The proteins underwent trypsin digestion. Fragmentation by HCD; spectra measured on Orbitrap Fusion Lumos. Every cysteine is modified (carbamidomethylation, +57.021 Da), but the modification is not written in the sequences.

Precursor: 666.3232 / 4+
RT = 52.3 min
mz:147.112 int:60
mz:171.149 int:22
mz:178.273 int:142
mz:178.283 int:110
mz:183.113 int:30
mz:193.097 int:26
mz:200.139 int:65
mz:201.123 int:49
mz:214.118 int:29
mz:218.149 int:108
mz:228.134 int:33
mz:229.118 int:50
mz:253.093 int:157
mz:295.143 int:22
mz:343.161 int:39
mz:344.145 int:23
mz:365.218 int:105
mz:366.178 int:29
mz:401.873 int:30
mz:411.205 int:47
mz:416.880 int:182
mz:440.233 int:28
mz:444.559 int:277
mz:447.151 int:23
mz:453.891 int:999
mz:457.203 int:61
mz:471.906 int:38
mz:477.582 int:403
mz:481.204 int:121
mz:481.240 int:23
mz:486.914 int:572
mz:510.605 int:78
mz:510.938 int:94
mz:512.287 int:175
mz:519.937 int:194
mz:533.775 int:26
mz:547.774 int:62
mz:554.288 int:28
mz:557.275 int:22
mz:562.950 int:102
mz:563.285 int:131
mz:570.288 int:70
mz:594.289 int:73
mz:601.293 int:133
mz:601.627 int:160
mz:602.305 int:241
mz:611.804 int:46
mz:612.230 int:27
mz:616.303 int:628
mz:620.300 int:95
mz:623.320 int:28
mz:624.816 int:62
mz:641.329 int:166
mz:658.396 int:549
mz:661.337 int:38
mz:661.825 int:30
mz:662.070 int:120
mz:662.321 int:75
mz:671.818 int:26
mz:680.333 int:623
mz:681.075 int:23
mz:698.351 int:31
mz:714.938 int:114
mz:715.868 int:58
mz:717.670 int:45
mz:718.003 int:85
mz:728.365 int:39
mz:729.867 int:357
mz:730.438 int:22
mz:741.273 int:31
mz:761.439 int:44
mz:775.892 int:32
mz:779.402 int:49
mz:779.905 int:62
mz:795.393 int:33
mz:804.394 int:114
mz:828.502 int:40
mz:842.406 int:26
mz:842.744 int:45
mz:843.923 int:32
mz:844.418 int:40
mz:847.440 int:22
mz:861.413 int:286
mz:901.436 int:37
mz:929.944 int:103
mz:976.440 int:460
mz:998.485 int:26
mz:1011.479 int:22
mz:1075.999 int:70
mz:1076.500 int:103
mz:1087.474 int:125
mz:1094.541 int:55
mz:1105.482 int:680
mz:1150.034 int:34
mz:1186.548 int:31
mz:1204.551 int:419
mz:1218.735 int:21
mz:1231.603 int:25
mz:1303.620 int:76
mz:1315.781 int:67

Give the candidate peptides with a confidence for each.
HDLDLICRAHQVVEDGYEFFAK
Est. probability: 0.99
Runners-up: none found

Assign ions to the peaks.
147.112 y1; 183.113 y3(2+); 200.139 y2-H2O; 201.123 y2-NH3; 218.149 y2; 228.134 internal-QV; 229.118 internal-DL; 253.093 b2; 295.143 internal-FF; 344.145 internal-DLD; 365.218 y3; 366.178 b3; 411.205 b10(3+); 453.891 b11(3+); 481.204 b4; 486.914 b12(3+); 512.287 y4; 519.937 b13(3+); 547.774 b9(2+); 562.950 b14(3+); 563.285 b14(3+) M+1; 594.289 b5; 601.293 b15(3+); 601.627 b15(3+) M+1; 616.303 b10(2+); 620.300 b16(3+); 623.320 y5-H2O; 641.329 y5; 661.825 precursor-H2O(4+); 662.070 precursor-NH3(4+); 662.321 precursor-NH3(4+) M+1; 671.818 b11-NH3(2+); 680.333 b11(2+); 717.670 b18(3+); 718.003 b18(3+) M+1; 729.867 b12(2+); 779.402 b13(2+); 779.905 b13(2+) M+1; 804.394 y6; 842.406 y21(3+); 842.744 y21(3+) M+1; 843.923 b14(2+); 844.418 b14(2+) M+1; 861.413 y7; 901.436 b15(2+); 929.944 b16(2+); 976.440 y8; 1011.479 b17(2+); 1075.999 b18(2+); 1076.500 b18(2+) M+1; 1087.474 y9-H2O; 1094.541 b9; 1105.482 y9; 1186.548 y10-H2O; 1204.551 y10; 1231.603 b10; 1303.620 y11

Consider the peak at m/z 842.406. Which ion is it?
The peak at m/z 842.406 comes from y21(3+), that is, the last 21 residues (DLDLICRAHQVVEDGYEFFAK), charge 3+.